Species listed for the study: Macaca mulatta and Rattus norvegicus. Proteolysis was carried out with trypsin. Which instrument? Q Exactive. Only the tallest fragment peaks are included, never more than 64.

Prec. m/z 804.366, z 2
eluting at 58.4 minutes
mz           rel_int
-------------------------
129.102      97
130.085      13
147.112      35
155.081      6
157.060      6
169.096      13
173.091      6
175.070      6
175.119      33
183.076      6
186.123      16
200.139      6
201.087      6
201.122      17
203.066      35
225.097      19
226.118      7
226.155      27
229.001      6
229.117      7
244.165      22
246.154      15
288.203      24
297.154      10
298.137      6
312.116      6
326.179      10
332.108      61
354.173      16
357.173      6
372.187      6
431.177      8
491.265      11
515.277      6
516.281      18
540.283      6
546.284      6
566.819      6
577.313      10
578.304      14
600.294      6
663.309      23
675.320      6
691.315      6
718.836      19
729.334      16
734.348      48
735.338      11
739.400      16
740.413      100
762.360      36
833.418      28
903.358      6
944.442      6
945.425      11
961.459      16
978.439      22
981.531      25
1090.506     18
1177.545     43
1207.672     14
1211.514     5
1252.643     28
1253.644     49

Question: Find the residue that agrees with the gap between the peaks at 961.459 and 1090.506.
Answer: Observed difference: 129.047. Matching residue: glutamate (E). Residue mass: 129.043.

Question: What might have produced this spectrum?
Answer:
#1 SDEVSEQVAC(+57.02)QEVK [99%]

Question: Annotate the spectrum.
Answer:
ion	m/z
y1-18	129.102
y1-17	130.085
y1	147.112
a2	175.070
b2	203.066
b3	332.108
internal EQV	357.173
b4	431.177
y5	663.309
y6	734.348
y7	833.418
y8-17	944.442
b9	945.425
y8	961.459
y9	1090.506
y10	1177.545

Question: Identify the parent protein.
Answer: A-kinase anchoring protein 12 (AKAP12, F7FKM0, Macaca mulatta), residues 1512 to 1525 (not unique: other genes encoding it, 1).

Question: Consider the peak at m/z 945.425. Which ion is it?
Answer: The peak at m/z 945.425 comes from b9, that is, the first 9 residues (SDEVSEQVA), charge 1+.